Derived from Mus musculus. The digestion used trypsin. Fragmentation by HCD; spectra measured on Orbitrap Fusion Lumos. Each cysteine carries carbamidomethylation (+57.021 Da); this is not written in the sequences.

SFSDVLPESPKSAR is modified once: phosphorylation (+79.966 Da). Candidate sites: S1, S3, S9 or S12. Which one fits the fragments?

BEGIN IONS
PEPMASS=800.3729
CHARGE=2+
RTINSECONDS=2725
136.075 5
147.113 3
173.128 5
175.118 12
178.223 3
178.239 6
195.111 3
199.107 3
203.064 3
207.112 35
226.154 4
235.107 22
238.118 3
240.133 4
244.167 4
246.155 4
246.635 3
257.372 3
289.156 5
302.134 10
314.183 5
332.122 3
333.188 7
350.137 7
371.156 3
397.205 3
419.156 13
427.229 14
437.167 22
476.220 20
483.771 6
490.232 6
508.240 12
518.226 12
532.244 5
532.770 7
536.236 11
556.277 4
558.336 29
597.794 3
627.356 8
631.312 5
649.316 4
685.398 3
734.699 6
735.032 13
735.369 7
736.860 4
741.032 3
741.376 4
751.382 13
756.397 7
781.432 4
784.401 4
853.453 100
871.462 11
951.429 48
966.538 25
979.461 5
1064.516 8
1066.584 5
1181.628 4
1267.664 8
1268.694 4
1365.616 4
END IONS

The site that agrees with y3 at 333.188 and y5 at 558.336 is S9 and not S12. On the basis of b4 at 437.167, y8(2+) at 476.220 and y8 at 951.429, the site that fits is S9, not S3. Agreement with b2 at 235.107, b4 at 437.167 and y8 at 951.429 is found for S9 but not for S1. The answer is S9, corresponding to SFSDVLPES(+79.97)PKSAR.

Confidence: 98%
Peak annotations: 175.12: y1, 246.16: y2, 333.19: y3, 558.34: y5, 951.43: y8, 476.22: y8(2+), 1064.52: y9, 532.77: y9(2+), 235.11: b2, 437.17: b4, 536.24: b5, 649.32: b6, 627.36: y6-H3PO4, 756.40: y7-H3PO4, 853.45: y8-H3PO4, 427.23: y8-H3PO4(2+), 966.54: y9-H3PO4, 483.77: y9-H3PO4(2+), 1267.66: y12-H3PO4, 419.16: b4-H2O, 518.23: b5-H2O, 631.31: b6-H2O, 207.11: a2, 508.24: a5, 751.38: parent-H3PO4(2+), 203.06: int. SD, 226.15: int. PK, 302.13: int. SDV, 332.12: int. FSD-H2O, 350.14: int. FSD